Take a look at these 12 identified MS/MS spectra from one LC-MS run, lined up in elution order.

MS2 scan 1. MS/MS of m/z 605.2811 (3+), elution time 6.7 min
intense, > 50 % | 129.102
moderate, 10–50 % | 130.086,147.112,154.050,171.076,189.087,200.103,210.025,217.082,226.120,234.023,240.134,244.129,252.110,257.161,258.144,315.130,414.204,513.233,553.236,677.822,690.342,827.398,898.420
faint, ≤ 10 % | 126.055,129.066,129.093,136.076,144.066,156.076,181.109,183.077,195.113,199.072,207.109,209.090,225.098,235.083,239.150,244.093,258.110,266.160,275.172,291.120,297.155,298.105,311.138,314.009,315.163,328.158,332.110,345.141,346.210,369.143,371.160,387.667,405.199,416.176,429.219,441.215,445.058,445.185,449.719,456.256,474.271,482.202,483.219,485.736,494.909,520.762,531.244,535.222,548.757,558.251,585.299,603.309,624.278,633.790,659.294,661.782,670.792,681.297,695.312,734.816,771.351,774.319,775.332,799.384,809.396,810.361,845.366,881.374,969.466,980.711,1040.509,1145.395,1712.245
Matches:
1. SEDKAQDAAAHSEQAQK, secure, 99%
Modifications: none; Error: -1.3 ppm; Explained intensity: 65%; Bonds covered: 15 of 16; Precursor neutral mass: 1812.821 Da
Fragment assignments: y_1-H2O = 129.10; y_1-NH3 = 130.09; y_1 = 147.11; a_2 = 189.09; b_2-H2O = 199.07; int AQ = 200.10; b_2 = 217.08; int HS = 225.10; int QD = 244.09; int DK = 244.13; y_2-H2O = 257.16; int EQ = 258.11; y_2-NH3 = 258.14; y_2 = 275.17; int AQD = 315.13; b_3 = 332.11; int SEQ = 345.14; y_3 = 346.21; b_7 2+ = 387.67; y_7-H2O 2+ = 405.20; y_7 2+ = 414.20; int SEQA = 416.18; y_8-NH3 2+ = 441.22; y_8 2+ = 449.72; y_4-H2O = 456.26; y_4 = 474.27; int HSEQ = 482.20; b_5-H2O = 513.23; y_10 2+ = 520.76; b_5 = 531.24; y_5-H2O = 585.30; y_5 = 603.31; y_12-NH3 2+ = 633.79; b_6 = 659.29; b_13-H2O 2+ = 661.78; b_13 2+ = 670.79; y_13 2+ = 677.82; y_6 = 690.34; b_14 2+ = 734.82; b_7 = 774.32; y_15 2+ = 799.38; y_7-H2O = 809.40; y_7-NH3 = 810.36; y_7 = 827.40; b_8 = 845.37; y_8 = 898.42; y_9 = 969.47; y_10 = 1040.51

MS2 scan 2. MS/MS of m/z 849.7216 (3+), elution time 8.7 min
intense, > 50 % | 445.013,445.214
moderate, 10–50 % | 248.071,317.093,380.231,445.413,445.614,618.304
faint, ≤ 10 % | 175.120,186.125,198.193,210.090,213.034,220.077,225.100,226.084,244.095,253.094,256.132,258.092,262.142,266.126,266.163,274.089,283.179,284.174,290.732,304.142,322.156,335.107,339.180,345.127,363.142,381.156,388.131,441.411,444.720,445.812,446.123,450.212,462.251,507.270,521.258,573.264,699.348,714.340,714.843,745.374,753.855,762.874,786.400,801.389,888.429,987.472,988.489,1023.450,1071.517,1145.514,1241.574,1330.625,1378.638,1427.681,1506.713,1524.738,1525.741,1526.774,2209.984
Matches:
1. SC[+57.0215]SAPAPSHQPPGKPC[+57.0215]SGPAYEHK, probable, 90%
Modifications: carbamidomethylation on C2 and carbamidomethylation on C16; Error: -0.0 ppm; Explained intensity: 32%; Bonds covered: 11 of 23; Precursor neutral mass: 2546.143 Da
Fragment assignments: a_2 = 220.08; b_2 = 248.07; int SAP = 256.13; y_2-H2O = 266.16; int PGK = 283.18; y_2 = 284.17; int PSH-H2O = 304.14; b_3-H2O = 317.09; int PSH = 322.16; b_3 = 335.11; int PC[+57.0215]S = 345.13; int PPGK = 380.23; b_4-H2O = 388.13; y_8 2+ = 444.72; int PSHQ = 450.21; y_10 2+ = 573.26; int PAPSHQ = 618.30; y_13 2+ = 714.34; y_13 2+ isotope = 714.84; y_14-H2O 2+ = 753.86; y_14 2+ = 762.87; y_7 = 801.39; y_8 = 888.43; y_18 2+ = 987.47; b_10 = 1023.45; y_20 2+ = 1071.52; y_10 = 1145.51; y_12 = 1330.63; y_13 = 1427.68; y_14-H2O = 1506.71; y_14 = 1524.74; y_14 isotope = 1525.74

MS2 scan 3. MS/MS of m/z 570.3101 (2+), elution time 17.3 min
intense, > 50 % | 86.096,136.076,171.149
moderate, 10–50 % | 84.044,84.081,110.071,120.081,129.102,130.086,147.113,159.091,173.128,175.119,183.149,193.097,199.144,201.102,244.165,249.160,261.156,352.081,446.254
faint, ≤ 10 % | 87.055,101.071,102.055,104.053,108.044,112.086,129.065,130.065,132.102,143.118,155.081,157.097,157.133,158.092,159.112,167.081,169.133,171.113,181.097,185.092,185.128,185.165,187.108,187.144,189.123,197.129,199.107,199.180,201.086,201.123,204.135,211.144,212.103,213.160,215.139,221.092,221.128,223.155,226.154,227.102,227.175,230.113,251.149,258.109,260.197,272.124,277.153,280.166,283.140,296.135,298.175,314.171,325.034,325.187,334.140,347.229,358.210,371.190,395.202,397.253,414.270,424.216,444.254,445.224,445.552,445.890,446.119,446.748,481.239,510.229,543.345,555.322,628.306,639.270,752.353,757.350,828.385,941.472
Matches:
1. VVLAEFGYGGK, secure, 99%
Modifications: none; Error: +3.0 ppm; Explained intensity: 53%; Bonds covered: 9 of 10; Precursor neutral mass: 1138.606 Da
Fragment assignments: imm(E-H2O) = 84.04; imm(K-NH3) = 84.08; imm(L/I) = 86.10; imm(E) = 102.06; imm(F) = 120.08; y_1-H2O = 129.10; y_1-NH3 = 130.09; imm(Y) = 136.08; y_1 = 147.11; int LA-CO = 157.13; a_2 = 171.15; int LA = 185.13; int VL-CO = 185.17; y_2-NH3 = 187.11; int GY-CO = 193.10; b_2 = 199.14; int AE = 201.09; y_2 = 204.14; int VL = 213.16; int GY = 221.09; y_3 = 261.16; int LAE = 314.17; int EFG = 334.14; y_4 = 424.22; y_5 = 481.24; y_6 = 628.31; y_7 = 757.35; y_8 = 828.39; y_9 = 941.47

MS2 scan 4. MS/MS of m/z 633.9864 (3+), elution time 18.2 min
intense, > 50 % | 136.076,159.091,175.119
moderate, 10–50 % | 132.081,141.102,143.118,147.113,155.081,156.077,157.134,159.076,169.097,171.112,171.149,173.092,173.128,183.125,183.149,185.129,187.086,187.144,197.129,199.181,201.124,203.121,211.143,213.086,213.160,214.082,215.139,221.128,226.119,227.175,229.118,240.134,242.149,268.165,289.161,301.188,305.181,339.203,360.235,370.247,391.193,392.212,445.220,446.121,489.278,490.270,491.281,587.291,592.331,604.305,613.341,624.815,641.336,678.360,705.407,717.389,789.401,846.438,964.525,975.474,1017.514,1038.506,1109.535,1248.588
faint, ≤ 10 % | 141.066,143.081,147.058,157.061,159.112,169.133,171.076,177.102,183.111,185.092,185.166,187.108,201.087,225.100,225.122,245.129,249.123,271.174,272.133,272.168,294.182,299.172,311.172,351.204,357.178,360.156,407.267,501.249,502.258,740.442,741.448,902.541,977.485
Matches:
1. LAPGLAESWEELDEGKR, secure, 99%
Modifications: none; Error: -0.0 ppm; Explained intensity: 24%; Bonds covered: 10 of 16; Precursor neutral mass: 1898.937 Da
Fragment assignments: a_2 = 157.13; imm(W) = 159.09; y_1 = 175.12; b_2 = 185.13; int APG = 226.12; int GLA = 242.15; int PGL = 268.17; b_4 = 339.20; y_3 = 360.24; y_4 = 489.28; y_5 = 604.31; y_6 = 717.39; y_7 = 846.44; y_8 = 975.47; y_10 = 1248.59

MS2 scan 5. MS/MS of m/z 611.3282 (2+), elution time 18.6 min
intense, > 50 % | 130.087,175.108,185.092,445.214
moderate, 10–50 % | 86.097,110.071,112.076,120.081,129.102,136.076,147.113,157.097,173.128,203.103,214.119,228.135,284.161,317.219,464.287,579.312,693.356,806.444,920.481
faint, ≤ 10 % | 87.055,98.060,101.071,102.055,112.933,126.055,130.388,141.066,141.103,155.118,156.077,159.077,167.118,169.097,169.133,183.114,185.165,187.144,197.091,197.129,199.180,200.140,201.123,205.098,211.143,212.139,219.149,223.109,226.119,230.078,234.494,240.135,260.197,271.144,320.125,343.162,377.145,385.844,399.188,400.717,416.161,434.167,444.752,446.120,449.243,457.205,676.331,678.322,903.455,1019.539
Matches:
1. TTVNLNDFGIK, secure, 99%
Modifications: none; Error: +1.4 ppm; Explained intensity: 69%; Bonds covered: 9 of 10; Precursor neutral mass: 1220.642 Da
Fragment assignments: imm(L/I) = 86.10; imm(N) = 87.06; imm(F) = 120.08; y_1-H2O = 129.10; y_1-NH3 = 130.09; y_1 = 147.11; int TV-CO = 173.13; a_2 = 175.11; int TV-H2O = 183.11; b_2-H2O = 185.09; int NL-CO = 200.14; int TV = 201.12; b_2 = 203.10; int FG = 205.10; int VN = 214.12; int NL = 228.14; int ND = 230.08; y_2 = 260.20; b_3-H2O = 284.16; y_3 = 317.22; int DFG = 320.13; int LND = 343.16; int NDF = 377.15; b_4-NH3 = 399.19; int NDFG = 434.17; int NLND = 457.21; y_4 = 464.29; y_5 = 579.31; y_6-NH3 = 676.33; y_6 = 693.36; y_7 = 806.44; y_8-NH3 = 903.46; y_8 = 920.48

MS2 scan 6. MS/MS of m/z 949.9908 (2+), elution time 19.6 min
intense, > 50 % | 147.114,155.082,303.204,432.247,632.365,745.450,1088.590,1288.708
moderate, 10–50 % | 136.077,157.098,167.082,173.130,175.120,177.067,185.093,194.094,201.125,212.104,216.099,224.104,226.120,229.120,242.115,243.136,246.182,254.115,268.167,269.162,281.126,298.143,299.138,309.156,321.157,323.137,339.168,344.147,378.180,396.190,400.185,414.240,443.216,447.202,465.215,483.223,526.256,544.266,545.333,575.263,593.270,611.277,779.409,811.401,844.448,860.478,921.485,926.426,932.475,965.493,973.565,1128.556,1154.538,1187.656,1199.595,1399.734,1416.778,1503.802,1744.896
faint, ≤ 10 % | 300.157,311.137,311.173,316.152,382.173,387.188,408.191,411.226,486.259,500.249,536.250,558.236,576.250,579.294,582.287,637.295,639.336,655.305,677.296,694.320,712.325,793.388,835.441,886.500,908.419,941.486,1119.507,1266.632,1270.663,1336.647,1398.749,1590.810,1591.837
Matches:
1. GPGPSSQTVDLDISLEGVK, secure, 99%
Modifications: none; Error: +2.0 ppm; Explained intensity: 74%; Bonds covered: 18 of 18; Precursor neutral mass: 1897.967 Da
Fragment assignments: y_1 = 147.11; b_2 = 155.08; int GV = 157.10; int PS-H2O = 167.08; int TV-CO = 173.13; int PS = 185.09; b_3-H2O = 194.09; int TV = 201.13; b_3 = 212.10; int SQ = 216.10; int GPS-H2O = 224.10; int DL = 229.12; int GPS = 242.12; int LE = 243.14; y_2 = 246.18; int TVD-H2O = 298.14; int LEG = 300.16; y_3 = 303.20; b_4 = 309.16; int TVD = 316.15; int PGPS = 339.17; int DLD = 344.15; b_5-H2O = 378.18; int SLEG = 387.19; b_5 = 396.19; int PSSQ = 400.19; y_4-H2O = 414.24; y_4 = 432.25; int VDLD = 443.22; b_6-H2O = 465.22; b_6 = 483.22; y_5 = 545.33; b_7-H2O = 593.27; b_7 = 611.28; y_6 = 632.37; b_8-H2O = 694.32; b_8 = 712.33; y_7 = 745.45; b_9-H2O = 793.39; b_9 = 811.40; y_16-H2O 2+ = 835.44; y_16 2+ = 844.45; y_8 = 860.48; b_10-H2O = 908.42; y_18 2+ = 921.49; b_10 = 926.43; parent-NH3 2+ = 941.49; y_9 = 973.57; y_10 = 1088.59; b_12 = 1154.54; y_11 = 1187.66; y_12 = 1288.71; b_14-H2O = 1336.65; y_13-H2O = 1398.75; y_13-NH3 = 1399.73; y_13 = 1416.78; y_14 = 1503.80; y_17 = 1744.90

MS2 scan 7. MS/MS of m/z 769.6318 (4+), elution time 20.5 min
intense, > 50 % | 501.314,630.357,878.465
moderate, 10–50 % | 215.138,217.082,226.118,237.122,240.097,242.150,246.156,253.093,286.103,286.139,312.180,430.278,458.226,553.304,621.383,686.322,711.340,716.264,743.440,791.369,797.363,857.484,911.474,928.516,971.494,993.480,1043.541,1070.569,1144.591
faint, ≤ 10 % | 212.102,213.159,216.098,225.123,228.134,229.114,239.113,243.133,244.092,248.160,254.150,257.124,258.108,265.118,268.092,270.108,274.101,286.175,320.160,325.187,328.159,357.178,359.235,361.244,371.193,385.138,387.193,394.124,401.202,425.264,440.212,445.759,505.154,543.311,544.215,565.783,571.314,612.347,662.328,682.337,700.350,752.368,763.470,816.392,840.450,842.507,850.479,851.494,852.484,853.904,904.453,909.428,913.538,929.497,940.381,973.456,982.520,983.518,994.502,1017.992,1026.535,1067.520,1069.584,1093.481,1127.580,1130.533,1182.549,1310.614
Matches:
1. LQETASWLLAQQLGDGSFHDPC[+57.0215]PVIHR, probable, 90%
Modifications: carbamidomethylation on C22; Error: -1.7 ppm; Explained intensity: 24%; Bonds covered: 12 of 26; Precursor neutral mass: 3074.498 Da
Fragment assignments: b_2-NH3 = 225.12; b_2 = 242.15; int LGD = 286.14; y_2 = 312.18; int AQQ = 328.16; b_3 = 371.19; y_3 = 425.26; y_9 2+ = 565.78; y_5 = 621.38; y_12 2+ = 711.34; y_14 2+ = 797.36; b_7 = 816.39; y_15 2+ = 853.90; y_7 = 878.47; y_16-NH3 2+ = 909.43; b_8-H2O = 911.47; y_17-NH3 2+ = 973.46; y_8 = 993.48

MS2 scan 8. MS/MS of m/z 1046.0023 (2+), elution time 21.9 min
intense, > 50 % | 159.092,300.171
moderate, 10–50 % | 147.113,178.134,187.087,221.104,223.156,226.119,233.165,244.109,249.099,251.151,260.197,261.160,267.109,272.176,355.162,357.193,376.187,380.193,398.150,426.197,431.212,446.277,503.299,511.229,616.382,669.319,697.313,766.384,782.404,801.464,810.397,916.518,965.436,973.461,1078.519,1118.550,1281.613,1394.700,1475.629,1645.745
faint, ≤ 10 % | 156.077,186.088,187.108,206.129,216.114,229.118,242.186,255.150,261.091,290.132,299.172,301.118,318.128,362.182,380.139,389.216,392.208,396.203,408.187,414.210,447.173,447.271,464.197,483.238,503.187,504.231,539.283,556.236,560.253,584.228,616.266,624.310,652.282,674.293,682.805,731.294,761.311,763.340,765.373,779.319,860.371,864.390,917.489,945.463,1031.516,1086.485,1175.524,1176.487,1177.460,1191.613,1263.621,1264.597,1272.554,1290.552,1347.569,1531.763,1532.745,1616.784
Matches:
1. LWMEHLYSDDGQLGWLK, secure, 99%
Modifications: none; Error: -1.5 ppm; Explained intensity: 70%; Bonds covered: 15 of 16; Precursor neutral mass: 2089.990 Da
Fragment assignments: y_1 = 147.11; imm(W) = 159.09; int GQ = 186.09; int GW-CO = 216.11; int HL-CO = 223.16; y_2-H2O = 242.19; int GW = 244.11; int EH-H2O = 249.10; int HL = 251.15; y_2 = 260.20; int ME = 261.09; int EH = 267.11; a_2 = 272.18; int WM-CO = 290.13; int GQL = 299.17; b_2 = 300.17; int WM = 318.13; int LGW = 357.19; int EHL-H2O = 362.18; int MEH-H2O = 380.14; int EHL = 380.19; int MEH = 398.15; b_3 = 431.21; y_3 = 446.28; int WME = 447.17; y_4 = 503.30; b_4 = 560.25; int WMEH = 584.23; y_5 = 616.38; a_5 = 669.32; b_11 2+ = 674.29; b_5 = 697.31; y_13 2+ = 766.38; a_6 = 782.40; y_7 = 801.46; b_6 = 810.40; a_7 = 945.46; b_7 = 973.46; y_9 = 1031.52; y_10 = 1118.55; b_9 = 1175.52; y_11-NH3 = 1264.60; y_11 = 1281.61; b_10 = 1290.55; b_11 = 1347.57; y_12 = 1394.70; b_12 = 1475.63; y_13 = 1531.76; b_14 = 1645.75

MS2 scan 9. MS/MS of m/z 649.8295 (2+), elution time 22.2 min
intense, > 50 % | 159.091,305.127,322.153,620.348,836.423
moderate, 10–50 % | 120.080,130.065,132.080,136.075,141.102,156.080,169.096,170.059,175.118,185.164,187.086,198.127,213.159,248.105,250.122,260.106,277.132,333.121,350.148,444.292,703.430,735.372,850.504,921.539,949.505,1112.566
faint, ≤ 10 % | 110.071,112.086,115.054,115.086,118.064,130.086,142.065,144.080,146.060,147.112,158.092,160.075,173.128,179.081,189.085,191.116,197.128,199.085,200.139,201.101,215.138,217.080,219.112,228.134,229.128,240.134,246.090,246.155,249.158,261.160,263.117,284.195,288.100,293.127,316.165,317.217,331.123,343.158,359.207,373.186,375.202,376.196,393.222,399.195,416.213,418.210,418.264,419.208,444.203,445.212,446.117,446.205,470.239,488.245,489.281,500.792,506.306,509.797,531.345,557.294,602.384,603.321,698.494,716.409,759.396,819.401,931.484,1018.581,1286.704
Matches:
1. WYITDNLFAR, secure, 99%
Modifications: none; Error: -0.8 ppm; Explained intensity: 44%; Bonds covered: 9 of 9; Precursor neutral mass: 1297.644 Da
Fragment assignments: imm(R-NH3) = 112.09; imm(F) = 120.08; imm(Y) = 136.08; y_1-NH3 = 158.09; imm(W) = 159.09; y_1 = 175.12; int TD-CO = 189.09; int FA-CO = 191.12; int IT-H2O = 197.13; int NL-CO = 200.14; int IT = 215.14; int TD = 217.08; int FA = 219.11; int NL = 228.13; y_2-NH3 = 229.13; y_2 = 246.16; int LF = 261.16; a_2 = 322.15; int TDN = 331.12; int DNL = 343.16; b_2 = 350.15; int NLF = 375.20; y_3-NH3 = 376.20; y_3 = 393.22; y_4-NH3 = 489.28; y_4 = 506.31; y_5-NH3 = 603.32; y_5 = 620.35; y_6 = 735.37; y_7-NH3 = 819.40; y_7 = 836.42; y_8 = 949.51; y_9 = 1112.57

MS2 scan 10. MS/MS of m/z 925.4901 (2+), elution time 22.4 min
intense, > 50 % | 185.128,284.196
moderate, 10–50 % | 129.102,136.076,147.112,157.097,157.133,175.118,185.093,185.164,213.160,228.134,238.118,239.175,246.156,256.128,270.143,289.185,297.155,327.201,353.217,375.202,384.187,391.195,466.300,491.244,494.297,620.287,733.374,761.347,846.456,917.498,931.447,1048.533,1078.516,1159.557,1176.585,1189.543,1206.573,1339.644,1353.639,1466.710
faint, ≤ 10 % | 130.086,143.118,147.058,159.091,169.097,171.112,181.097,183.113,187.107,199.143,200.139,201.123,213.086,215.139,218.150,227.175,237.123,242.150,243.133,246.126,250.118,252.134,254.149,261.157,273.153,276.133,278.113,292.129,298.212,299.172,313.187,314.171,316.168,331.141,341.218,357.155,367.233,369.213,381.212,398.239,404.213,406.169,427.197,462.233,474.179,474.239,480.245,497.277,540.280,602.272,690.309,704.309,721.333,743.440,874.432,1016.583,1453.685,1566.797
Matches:
1. IAVLNYQMALLESDAAK, secure, 99%
Modifications: none; Error: +0.1 ppm; Explained intensity: 46%; Bonds covered: 15 of 16; Precursor neutral mass: 1848.966 Da
Fragment assignments: y_1-H2O = 129.10; y_1-NH3 = 130.09; imm(Y) = 136.08; y_1 = 147.11; a_2 = 157.13; b_2 = 185.13; y_2-H2O = 200.14; y_2-NH3 = 201.12; y_2 = 218.15; b_3 = 284.20; y_3 = 289.19; int ALL = 298.21; int MAL = 316.17; int VLN = 327.20; int QMA = 331.14; int LNY = 391.20; int AVLN = 398.24; y_4 = 404.21; int NYQ = 406.17; y_5 = 491.24; b_5-NH3 = 494.30; y_6-H2O = 602.27; y_6 = 620.29; y_7 = 733.37; y_8 = 846.46; y_9 = 917.50; y_10 = 1048.53; y_11-NH3 = 1159.56; y_11 = 1176.59; y_12 = 1339.64; y_13 = 1453.69; y_14 = 1566.80

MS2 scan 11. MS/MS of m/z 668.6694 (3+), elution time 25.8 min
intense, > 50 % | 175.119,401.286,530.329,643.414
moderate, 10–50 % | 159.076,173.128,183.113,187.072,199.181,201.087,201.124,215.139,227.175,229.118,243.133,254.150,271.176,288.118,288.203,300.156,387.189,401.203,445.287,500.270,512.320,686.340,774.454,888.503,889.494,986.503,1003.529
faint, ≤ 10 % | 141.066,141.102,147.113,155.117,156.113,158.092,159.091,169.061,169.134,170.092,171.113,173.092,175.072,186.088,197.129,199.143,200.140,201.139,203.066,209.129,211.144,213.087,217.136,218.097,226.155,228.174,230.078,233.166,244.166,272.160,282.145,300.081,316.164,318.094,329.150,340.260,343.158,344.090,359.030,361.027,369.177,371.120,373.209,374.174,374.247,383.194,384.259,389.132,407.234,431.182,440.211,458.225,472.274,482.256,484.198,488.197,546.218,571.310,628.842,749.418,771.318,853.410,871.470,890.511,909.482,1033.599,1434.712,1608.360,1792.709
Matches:
1. LSAEVADSDLDNMLEILR, secure, 99%
Modifications: none; Error: -0.9 ppm; Explained intensity: 75%; Bonds covered: 14 of 17; Precursor neutral mass: 2002.986 Da
Fragment assignments: int SA-H2O = 141.07; y_1-NH3 = 158.09; int SA = 159.08; int VA = 171.11; int AE-CO = 173.09; a_2 = 173.13; int DS-CO = 175.07; y_1 = 175.12; b_2-H2O = 183.11; int AD = 187.07; int IL-CO = 199.18; int AE = 201.09; b_2 = 201.12; int DS = 203.07; int LE-CO = 215.14; int IL = 227.18; int EV = 229.12; int DN = 230.08; int LE = 243.13; a_3 = 244.17; b_3-H2O = 254.15; y_2-NH3 = 271.18; b_3 = 272.16; int AEV-H2O = 282.15; int SAE = 288.12; y_2 = 288.20; int DSD-H2O = 300.08; int AEV = 300.16; int DSD = 318.09; a_4 = 373.21; int MLE = 374.17; b_4-H2O = 383.19; y_3-NH3 = 384.26; int SAEV = 387.19; int ADSD = 389.13; b_4 = 401.20; y_3 = 401.29; a_5 = 472.27; b_5-H2O = 482.26; b_5 = 500.27; y_4-H2O = 512.32; y_4 = 530.33; b_6 = 571.31; y_5 = 643.41; b_7 = 686.34; y_6 = 774.45; y_7-NH3 = 871.47; y_7 = 888.50; y_8-NH3 = 986.50; y_8 = 1003.53

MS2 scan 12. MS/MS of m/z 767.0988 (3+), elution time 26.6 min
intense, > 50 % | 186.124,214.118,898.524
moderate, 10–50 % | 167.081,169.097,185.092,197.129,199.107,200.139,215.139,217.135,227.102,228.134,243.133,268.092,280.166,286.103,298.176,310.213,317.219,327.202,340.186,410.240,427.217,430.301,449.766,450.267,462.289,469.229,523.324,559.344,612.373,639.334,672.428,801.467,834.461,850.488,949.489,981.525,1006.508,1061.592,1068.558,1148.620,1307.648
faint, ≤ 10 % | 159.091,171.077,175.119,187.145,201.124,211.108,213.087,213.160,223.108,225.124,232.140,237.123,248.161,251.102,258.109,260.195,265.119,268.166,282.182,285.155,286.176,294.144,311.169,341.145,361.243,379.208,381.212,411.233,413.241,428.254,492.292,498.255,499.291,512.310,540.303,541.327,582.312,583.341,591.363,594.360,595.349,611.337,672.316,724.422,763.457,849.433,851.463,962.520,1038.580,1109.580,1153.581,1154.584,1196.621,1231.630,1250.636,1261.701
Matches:
1. NVITLAPSLEISYPEIELGLK, secure, 99%
Modifications: none; Error: +1.0 ppm; Explained intensity: 50%; Bonds covered: 14 of 20; Precursor neutral mass: 2298.275 Da
Fragment assignments: a_2 = 186.12; b_2 = 214.12; y_2 = 260.20; int TLA-H2O = 268.17; int PSL-H2O = 280.17; int LAP = 282.18; int TLA = 286.18; int PSL = 298.18; y_3 = 317.22; b_3 = 327.20; int PEI = 340.19; b_4-H2O = 410.24; int IELG = 413.24; int PSLE = 427.22; b_4 = 428.25; y_4 = 430.30; y_8 2+ = 449.77; y_8 2+ isotope = 450.27; int PEIE = 469.23; b_5-H2O = 523.32; int PSLEI = 540.30; y_5 = 559.34; int PEIEL = 582.31; b_6-H2O = 594.36; b_6-NH3 = 595.35; b_6 = 612.37; int PEIELG = 639.33; y_6 = 672.43; y_7 = 801.47; y_8 = 898.52; b_10 = 1038.58; y_9 = 1061.59; y_10 = 1148.62; y_11 = 1261.70
Apparently also in the isolation window: DSTYSMSSTLTLTK, 2+, precursor 767.87. Ions: y_2 = 248.16; y_3 = 361.24; y_4 = 462.29; y_7 = 763.46; y_8 = 850.49; y_9 = 981.53; y_10 = 1068.56; y_11 = 1231.63

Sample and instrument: The peptides result from digestion with trypsin. Setup: Q Exactive, HCD.